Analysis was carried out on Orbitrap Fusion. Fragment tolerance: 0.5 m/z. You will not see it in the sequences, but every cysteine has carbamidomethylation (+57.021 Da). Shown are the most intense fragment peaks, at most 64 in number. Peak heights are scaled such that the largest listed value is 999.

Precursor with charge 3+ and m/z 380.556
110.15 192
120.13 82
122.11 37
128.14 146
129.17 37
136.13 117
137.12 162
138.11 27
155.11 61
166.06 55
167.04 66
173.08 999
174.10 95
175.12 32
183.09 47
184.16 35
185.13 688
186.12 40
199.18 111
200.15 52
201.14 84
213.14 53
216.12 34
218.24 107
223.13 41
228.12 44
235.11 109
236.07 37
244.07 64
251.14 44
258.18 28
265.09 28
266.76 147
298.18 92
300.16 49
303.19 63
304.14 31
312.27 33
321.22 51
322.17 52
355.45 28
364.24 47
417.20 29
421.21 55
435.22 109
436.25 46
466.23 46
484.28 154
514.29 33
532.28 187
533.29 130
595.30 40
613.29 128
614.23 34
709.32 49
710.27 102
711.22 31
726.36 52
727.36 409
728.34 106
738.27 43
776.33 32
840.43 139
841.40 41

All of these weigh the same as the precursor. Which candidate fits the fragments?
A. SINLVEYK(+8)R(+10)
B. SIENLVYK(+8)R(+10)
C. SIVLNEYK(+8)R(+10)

C, i.e. SIVLNEYK(+8)R(+10). Series b and y, matched ions: 5 for A, 4 for B and 10 for C.

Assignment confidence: very high
Annotation: 136.13 Y immonium | 173.08 a2 | 183.09 b2-H2O | 185.13 y1 | 201.14 b2 | 298.18 y4-H2O^2+ | 300.16 b3 | 303.19 y2-H2O | 321.22 y2 | 364.24 y5^2+ | 466.23 y3-H2O | 484.28 y3 | 595.30 y4-H2O | 613.29 y4 | 614.23 y4 M+1 | 709.32 y5-H2O | 727.36 y5 | 728.34 y5 M+1 | 840.43 y6 | 841.40 y6 M+1